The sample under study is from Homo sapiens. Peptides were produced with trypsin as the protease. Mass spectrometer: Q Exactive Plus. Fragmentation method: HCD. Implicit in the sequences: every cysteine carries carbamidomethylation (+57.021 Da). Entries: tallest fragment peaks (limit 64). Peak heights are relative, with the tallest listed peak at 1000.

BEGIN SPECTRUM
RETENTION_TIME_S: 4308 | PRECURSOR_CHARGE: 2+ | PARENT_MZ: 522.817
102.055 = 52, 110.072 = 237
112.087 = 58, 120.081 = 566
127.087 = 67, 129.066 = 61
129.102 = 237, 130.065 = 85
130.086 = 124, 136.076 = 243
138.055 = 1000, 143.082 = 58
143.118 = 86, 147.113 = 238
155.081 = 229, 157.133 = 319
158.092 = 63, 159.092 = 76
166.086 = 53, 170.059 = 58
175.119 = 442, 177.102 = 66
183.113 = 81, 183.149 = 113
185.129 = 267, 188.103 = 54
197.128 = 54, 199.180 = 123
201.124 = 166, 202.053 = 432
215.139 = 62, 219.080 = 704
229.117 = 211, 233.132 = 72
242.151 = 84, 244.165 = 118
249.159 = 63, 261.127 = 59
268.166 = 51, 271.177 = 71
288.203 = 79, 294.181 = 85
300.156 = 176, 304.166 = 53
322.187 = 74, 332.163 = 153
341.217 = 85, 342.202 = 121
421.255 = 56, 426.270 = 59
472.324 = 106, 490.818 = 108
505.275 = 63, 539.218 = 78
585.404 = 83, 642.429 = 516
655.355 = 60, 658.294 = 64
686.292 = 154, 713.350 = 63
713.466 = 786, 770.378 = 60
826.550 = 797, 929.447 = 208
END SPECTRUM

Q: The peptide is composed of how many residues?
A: Its length is 10 residues.

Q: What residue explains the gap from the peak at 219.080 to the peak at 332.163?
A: Peak-to-peak difference 113.083; matches leucine or isoleucine (L/I), residue mass 113.084.

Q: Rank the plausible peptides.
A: AM[+15.9949]IAGLALLR (0.99)

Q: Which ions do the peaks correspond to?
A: 112.087: imm. R-NH3; 155.081: b2-CH4SO; 158.092: y1-NH3; 175.119: y1; 219.080: b2; 242.151: internal-IAG; 268.166: b3-CH4SO; 271.177: y2-NH3; 288.203: y2; 304.166: a3; 332.163: b3; 472.324: y4; 490.818: precursor-CH4SO++; 585.404: y5; 642.429: y6; 713.466: y7; 826.550: y8

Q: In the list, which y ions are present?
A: y1, y2, y4, y5, y6, y7 and y8.

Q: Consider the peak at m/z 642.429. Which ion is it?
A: Ion y6 is the peak at m/z 642.429: the last 6 residues (GLALLR), charge 1+.